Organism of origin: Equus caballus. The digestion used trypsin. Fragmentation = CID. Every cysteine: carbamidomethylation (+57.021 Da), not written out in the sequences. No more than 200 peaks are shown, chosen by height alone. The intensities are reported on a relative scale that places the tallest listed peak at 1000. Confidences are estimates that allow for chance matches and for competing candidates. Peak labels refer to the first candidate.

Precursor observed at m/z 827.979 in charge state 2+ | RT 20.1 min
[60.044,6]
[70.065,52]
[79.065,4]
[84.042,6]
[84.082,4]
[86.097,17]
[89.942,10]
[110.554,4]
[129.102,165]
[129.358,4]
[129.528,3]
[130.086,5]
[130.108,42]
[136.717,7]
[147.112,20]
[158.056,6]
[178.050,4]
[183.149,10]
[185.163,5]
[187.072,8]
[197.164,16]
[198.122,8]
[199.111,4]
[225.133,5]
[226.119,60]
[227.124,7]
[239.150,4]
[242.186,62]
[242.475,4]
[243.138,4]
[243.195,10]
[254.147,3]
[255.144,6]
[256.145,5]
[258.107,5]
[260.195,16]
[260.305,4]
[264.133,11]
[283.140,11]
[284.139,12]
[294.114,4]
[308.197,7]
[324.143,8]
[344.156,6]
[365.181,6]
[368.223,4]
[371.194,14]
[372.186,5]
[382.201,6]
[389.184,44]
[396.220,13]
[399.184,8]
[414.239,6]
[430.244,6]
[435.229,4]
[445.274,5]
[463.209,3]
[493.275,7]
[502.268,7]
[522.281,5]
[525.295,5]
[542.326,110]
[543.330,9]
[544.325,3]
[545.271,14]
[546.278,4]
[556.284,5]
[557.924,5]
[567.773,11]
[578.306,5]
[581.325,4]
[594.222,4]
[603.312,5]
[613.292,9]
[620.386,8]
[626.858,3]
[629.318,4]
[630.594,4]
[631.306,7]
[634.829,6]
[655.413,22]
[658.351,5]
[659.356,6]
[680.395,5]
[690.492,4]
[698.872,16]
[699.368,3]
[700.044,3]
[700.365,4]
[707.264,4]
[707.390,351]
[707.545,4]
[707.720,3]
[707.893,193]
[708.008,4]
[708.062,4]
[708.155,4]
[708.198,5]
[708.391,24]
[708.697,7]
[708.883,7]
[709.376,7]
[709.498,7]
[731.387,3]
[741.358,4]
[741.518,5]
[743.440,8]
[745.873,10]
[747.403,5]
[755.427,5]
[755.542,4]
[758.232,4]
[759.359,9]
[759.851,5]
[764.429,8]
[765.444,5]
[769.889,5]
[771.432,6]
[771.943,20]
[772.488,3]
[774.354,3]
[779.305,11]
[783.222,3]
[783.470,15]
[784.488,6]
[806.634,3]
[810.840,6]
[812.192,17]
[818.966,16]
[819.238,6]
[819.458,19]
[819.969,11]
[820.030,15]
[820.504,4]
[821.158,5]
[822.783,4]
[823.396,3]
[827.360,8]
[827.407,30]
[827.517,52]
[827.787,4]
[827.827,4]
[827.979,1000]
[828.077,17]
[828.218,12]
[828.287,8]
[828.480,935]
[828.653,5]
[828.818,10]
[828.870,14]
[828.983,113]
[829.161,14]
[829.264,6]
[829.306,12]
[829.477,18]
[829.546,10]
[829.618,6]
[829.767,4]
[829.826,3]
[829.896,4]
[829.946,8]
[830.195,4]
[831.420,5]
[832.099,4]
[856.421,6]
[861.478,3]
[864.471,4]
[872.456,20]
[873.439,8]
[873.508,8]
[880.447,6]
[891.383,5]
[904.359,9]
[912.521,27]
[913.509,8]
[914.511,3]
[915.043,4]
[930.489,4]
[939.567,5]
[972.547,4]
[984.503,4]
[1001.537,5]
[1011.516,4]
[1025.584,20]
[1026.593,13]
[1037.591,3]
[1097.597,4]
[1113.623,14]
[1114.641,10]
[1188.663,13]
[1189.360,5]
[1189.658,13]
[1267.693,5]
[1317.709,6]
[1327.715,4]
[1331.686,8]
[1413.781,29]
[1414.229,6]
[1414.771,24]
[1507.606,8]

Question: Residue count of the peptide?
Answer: Its length is 14 residues.

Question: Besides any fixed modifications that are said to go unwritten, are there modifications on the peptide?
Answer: No reportable modification.

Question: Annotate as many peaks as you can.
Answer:
70.065 → immonium P
84.082 → immonium K-17
86.097 → immonium L/I
129.102 → y1-18
130.086 → y1-17
147.112 → y1
198.122 → internal PQ-28
226.119 → internal PQ
227.124 → internal PQ+i
242.186 → b2
258.107 → internal EQ
260.195 → y2
283.140 → internal PGQ
371.194 → internal LEQ
396.220 → internal QLPG
445.274 → y4
502.268 → internal PQYL
525.295 → y5-17
542.326 → y5
543.330 → y5+i
631.306 → internal PQYLE
655.413 → y6
698.872 → y12-17(2+)
699.368 → y12-17(2+)+i
707.390 → y12(2+)
707.893 → y12(2+)+i
743.440 → b6
771.432 → y13(2+)
783.470 → y7
818.966 → p-18(2+)
819.458 → p-17(2+)
827.979 → p(2+)
912.521 → y8
1025.584 → y9
1026.593 → y9+i
1113.623 → b9
1188.663 → y10
1189.658 → y10+i
1267.693 → b11
1413.781 → y12

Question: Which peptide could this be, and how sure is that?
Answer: LKPQYLEQLPGQLK [99%]

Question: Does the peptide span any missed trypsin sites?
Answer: Zero.

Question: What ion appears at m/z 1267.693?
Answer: m/z: 1267.693 | Ion: b11 | Description: the first 11 residues (LKPQYLEQLPG), charge 1+

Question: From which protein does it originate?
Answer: Glutathione S-transferase (A0A9L0SR64), residues 286 to 299; the same sequence is also encoded elsewhere (other genes: 2).